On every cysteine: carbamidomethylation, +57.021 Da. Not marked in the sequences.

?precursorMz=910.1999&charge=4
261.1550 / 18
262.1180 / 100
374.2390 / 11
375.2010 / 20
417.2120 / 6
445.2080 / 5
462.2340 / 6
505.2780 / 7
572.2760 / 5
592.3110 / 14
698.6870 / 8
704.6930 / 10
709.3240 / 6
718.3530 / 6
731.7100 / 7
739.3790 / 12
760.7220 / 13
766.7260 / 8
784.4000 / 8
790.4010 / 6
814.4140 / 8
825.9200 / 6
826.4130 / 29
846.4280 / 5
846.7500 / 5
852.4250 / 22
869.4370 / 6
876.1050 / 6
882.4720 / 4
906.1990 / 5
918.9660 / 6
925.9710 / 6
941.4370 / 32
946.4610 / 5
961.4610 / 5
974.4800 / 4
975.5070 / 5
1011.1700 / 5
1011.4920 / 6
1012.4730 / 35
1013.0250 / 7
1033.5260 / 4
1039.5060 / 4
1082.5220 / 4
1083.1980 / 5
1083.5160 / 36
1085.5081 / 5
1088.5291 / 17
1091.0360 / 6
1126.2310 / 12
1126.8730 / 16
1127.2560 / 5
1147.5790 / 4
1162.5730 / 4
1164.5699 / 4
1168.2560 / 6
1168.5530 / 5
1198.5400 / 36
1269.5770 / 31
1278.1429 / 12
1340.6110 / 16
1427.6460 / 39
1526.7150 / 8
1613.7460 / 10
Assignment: FNLSQQIDHPGPPKGASLHSVSAADAADSFSMLNK
Conf.: 98%
Calculated monoisotopic mass: 3636.7631 Da | Precursor mass error: +2.0 ppm | Cleavages seen: 22 of 34 | Neutral mass: 3636.770 Da
Fragment annotation: b2 262.12 | y14 1427.65 | y11 1198.54 | b9 1083.52 | y9 1012.47 | y8 941.44 | y12 1269.58 | y7 826.41 | b25+++ 852.43 | b3 375.20 | y2 261.16 | y32+++ 1088.53 | y13 1340.61 | y5 592.31 | b25++ 1278.14 | y33+++ 1126.23 | y6 739.38 | y3 374.24 | y16 1613.75 | b20+++ 704.69 | y15 1526.72 | b22+++ 766.73 | b7-NH3 814.41 | y4 505.28 | b19++ 1013.03 | b4 462.23 | y20++ 1011.49 | b23+++ 790.40 | b6 718.35 | b26+++ 876.11 | b4-NH3 445.21 | b5-H2O 572.28 | b8 946.46 | b10-H2O 1162.57

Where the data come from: Sample organism: Arabidopsis thaliana. Anti-myc or anti-GFP magnetic bead IP from flower extracts, formaldehyde crosslinking in some; trypsin digestion; nanoLC-MS/MS on Q Exactive+ or TripleTOF 5600; spectral count quantification. Digestion was done with trypsin.